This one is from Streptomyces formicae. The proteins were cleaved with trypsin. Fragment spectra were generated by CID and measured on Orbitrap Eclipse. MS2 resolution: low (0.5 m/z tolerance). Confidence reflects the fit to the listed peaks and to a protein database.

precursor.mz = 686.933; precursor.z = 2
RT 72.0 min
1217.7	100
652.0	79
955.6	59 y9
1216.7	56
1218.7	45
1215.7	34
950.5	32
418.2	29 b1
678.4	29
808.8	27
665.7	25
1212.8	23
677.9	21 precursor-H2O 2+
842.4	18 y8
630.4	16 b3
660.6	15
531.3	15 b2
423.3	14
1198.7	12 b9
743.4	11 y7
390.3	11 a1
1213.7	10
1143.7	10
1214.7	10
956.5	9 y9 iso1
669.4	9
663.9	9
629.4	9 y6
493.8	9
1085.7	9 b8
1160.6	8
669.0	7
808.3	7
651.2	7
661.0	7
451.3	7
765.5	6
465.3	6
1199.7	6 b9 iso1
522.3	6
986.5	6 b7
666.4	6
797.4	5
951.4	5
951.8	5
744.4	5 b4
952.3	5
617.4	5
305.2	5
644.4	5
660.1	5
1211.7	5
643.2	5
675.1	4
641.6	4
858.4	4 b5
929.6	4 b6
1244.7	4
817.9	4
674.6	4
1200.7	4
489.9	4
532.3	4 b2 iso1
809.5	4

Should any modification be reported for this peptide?
Yes, the peptide is modified: a TMTpro tag on the N-terminus.

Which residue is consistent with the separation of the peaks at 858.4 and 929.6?
The distance between the peaks is 71.2, which fits the residue mass of alanine (A), 71.0.

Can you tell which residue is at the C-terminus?
Arginine [R].

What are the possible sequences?
[TMTpro]-ILVNNAGVLR, 99%